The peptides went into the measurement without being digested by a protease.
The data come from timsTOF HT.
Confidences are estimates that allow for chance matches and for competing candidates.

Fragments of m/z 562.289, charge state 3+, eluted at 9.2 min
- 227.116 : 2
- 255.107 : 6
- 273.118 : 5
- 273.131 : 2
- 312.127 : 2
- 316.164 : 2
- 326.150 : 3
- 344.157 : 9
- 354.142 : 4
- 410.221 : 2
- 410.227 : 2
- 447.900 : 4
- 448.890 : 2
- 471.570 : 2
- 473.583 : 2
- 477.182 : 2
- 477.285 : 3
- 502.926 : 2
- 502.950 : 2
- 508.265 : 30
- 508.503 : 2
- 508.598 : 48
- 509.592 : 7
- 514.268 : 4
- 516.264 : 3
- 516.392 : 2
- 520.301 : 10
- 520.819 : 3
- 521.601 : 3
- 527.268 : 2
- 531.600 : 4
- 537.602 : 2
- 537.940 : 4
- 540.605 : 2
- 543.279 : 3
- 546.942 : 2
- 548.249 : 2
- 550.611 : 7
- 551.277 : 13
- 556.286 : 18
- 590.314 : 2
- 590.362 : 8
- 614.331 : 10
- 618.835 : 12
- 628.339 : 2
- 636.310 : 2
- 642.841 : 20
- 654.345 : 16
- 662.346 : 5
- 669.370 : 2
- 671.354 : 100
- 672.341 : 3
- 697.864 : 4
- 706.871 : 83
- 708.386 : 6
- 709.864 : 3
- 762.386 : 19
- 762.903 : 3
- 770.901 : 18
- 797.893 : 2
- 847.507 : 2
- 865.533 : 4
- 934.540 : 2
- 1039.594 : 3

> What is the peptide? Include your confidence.
- GSQAGGGMSSFKTRVKS, 99%

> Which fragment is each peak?
ion	m/z
b3-H2O	255.11
b3	273.12
a4	316.16
b4-H2O	326.15
b4	344.16
y15+++	514.27
y9++	520.30
y16+++	543.28
b12++	548.25
precursor-H2O+++	556.29
y5	590.36
y11++	614.33
y12++	642.84
y13-H2O++	662.35
y13++	671.35
y14-H2O++	697.86
y14++	706.87
y15-NH3++	762.39
y15++	770.90
y7	865.53
y8-H2O	934.54
y9	1039.59